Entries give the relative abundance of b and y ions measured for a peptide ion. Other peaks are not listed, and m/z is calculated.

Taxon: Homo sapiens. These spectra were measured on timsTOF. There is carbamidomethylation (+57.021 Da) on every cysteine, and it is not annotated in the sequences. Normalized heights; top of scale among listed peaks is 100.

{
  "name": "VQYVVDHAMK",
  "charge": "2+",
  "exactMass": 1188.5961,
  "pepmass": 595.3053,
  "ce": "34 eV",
  "mz": [278.15, 349.19, 391.20, 486.25, 601.28, 700.34, 704.36, 799.41, 841.42, 962.48, 1043.50],
  "intensity": [26, 6, 27, 37, 47, 100, 44, 20, 37, 73, 53],
  "ann": ["y2", "y3", "b3", "y4", "y5", "y6", "b6", "y7", "b7", "y8", "b9"]
}

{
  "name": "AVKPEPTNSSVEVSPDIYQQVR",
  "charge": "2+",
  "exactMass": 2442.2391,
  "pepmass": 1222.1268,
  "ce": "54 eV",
  "mz": [299.21, 525.30, 530.30, 806.45, 1105.56],
  "intensity": [18, 10, 44, 24, 100],
  "ann": ["b3", "b5", "y4", "y6", "y9"]
}

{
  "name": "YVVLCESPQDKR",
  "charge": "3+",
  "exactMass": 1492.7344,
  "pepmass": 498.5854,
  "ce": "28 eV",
  "mz": [263.14, 303.21, 365.70, 510.23, 546.30, 566.77, 616.31, 643.35, 730.38, 859.43, 1019.46, 1132.54],
  "intensity": [48, 100, 74, 62, 16, 87, 49, 42, 52, 73, 22, 25],
  "ann": ["b2", "y2", "y6^2", "y8^2", "y4", "y9^2", "y10^2", "y5", "y6", "y7", "y8", "y9"]
}

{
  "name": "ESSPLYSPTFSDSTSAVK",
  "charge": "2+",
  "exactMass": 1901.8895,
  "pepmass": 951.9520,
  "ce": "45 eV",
  "mz": [401.17, 514.25, 677.31, 764.35, 794.39, 941.46, 1139.56, 1226.59, 1311.57, 1389.65, 1599.79],
  "intensity": [65, 94, 86, 44, 18, 100, 35, 30, 42, 8, 15],
  "ann": ["b4", "b5", "b6", "b7", "y8", "y9", "y11", "y12", "b12", "y13", "y15"]
}

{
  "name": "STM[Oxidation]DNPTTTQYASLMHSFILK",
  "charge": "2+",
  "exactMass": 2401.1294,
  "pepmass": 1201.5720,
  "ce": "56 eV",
  "mz": [451.15, 520.35, 565.19, 988.56, 1075.60, 1146.63],
  "intensity": [29, 75, 84, 27, 100, 62],
  "ann": ["b4", "y4", "b5", "y8", "y9", "y10"]
}

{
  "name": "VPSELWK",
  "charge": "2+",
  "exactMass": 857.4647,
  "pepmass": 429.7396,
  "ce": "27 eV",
  "mz": [333.19, 446.28, 526.29, 575.32, 662.35, 759.40],
  "intensity": [69, 37, 27, 41, 30, 100],
  "ann": ["y2", "y3", "b5", "y4", "y5", "y6"]
}

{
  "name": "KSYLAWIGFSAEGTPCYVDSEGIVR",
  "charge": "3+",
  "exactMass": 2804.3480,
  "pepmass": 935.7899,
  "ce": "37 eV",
  "mz": [274.19, 444.29, 492.28, 563.32, 612.82, 647.81, 660.37, 677.35, 698.33, 705.86, 756.38, 775.39, 791.36, 862.48, 870.40, 874.46, 919.50, 1028.99, 1037.53, 1066.57, 1117.02, 1157.54, 1294.61, 1295.62, 1395.66, 1410.71],
  "intensity": [57, 41, 37, 33, 30, 100, 37, 70, 78, 38, 49, 35, 22, 19, 44, 23, 31, 45, 5, 13, 35, 94, 23, 46, 19, 13],
  "ann": ["y2", "y4", "b4", "b5", "b11^2", "y11^2", "y6", "b12^2", "y12^2", "b13^2", "b14^2", "y7", "y14^2", "b7", "y16^2", "y8", "b8", "y19^2", "y9", "b9", "b20^2", "y21^2", "y11", "y23^2", "y12", "b13"]
}